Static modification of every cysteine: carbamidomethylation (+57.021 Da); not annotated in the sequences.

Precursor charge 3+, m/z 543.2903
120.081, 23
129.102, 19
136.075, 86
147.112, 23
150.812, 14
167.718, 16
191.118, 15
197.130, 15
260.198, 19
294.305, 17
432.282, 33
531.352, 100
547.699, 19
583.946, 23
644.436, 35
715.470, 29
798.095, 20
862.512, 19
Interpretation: VPSEYYSSALVTALK
Assignment confidence: 0.99
Modified residues: none
Cleavages seen: 7 of 14
Measured neutral mass: 1626.849 Da
Assigned peaks:
129.102,y1-H2O
136.075,imm(Y)
147.112,y1
197.130,b2
260.198,y2
432.282,y4
531.352,y5
644.436,y6
715.470,y7

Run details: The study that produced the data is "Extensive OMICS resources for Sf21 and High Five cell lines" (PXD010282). The study's record names Spodoptera frugiperda and Trichoplusia ni. The sample was digested using trypsin. These are deconvoluted peaks, so an ion of higher charge, the precursor included, can appear at its 1+ m/z.